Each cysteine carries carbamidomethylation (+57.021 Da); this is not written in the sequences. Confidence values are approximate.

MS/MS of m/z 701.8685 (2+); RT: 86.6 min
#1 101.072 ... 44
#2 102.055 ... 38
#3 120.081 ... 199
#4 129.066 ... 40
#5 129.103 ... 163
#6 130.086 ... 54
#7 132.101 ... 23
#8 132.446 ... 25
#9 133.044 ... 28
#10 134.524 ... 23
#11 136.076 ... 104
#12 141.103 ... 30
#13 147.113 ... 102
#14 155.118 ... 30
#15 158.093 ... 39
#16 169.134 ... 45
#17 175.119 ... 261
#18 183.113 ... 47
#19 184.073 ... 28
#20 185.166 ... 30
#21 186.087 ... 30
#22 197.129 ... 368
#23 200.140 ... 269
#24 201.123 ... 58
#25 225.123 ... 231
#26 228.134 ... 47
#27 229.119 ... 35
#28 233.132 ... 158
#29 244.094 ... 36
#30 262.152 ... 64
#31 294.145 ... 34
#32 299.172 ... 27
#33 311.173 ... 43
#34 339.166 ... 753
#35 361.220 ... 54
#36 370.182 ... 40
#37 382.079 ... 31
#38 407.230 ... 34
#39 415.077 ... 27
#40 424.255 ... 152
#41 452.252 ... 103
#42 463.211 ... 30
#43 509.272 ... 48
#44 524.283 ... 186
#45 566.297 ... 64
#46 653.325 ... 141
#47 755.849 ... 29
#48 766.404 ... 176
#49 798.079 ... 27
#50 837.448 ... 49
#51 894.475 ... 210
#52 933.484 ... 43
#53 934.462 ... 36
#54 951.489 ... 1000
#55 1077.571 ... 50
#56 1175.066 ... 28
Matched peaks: 101.072 [imm Q] | 102.055 [imm E] | 129.066 [internal GA] | 136.076 [imm Y] | 158.093 [y1-NH3] | 175.119 [y1] | 186.087 [internal GGA] | 197.129 [a2] | 200.140 [internal IN-CO] | 225.123 [b2] | 228.134 [internal IN] | 262.152 [y2] | 299.172 [internal IGGA] | 311.173 [a3] | 339.166 [b3] | 361.220 [y3] | 424.255 [a4] | 452.252 [b4] | 509.272 [b5] | 524.283 [y4] | 566.297 [b6] | 653.325 [y5] | 766.404 [y6] | 837.448 [y7] | 894.475 [y8] | 933.484 [y9-H2O] | 934.462 [y9-NH3] | 951.489 [y9]
Sequences that fit:
#1 [-17.0265]-QINIGGALEYVSR	very strong
Matched intensity: 76%
Bonds covered: 11 of 12
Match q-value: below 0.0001
Protein: Collagen type VI alpha 3 chain (COL6A3, A0ABI7X184)
Protein positions: 1103-1115
Species: Felis catus
Measured neutral mass: 1401.722 Da
Stretches of unproven order: Q1-I2

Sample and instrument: The sample was prepared from Felis catus. Tissue homogenized in 8 M urea, reduced (TCEP), alkylated (iodoacetamide), trypsin digested, C18 cleaned; nanoLC DDA on Q Exactive HF, mostly 4 h gradients, three replicate runs per tissue. Recorded for this sample: material: brain tissue; health: healthy. Protein digestion was performed with trypsin. Acquired on Q Exactive HF with HCD.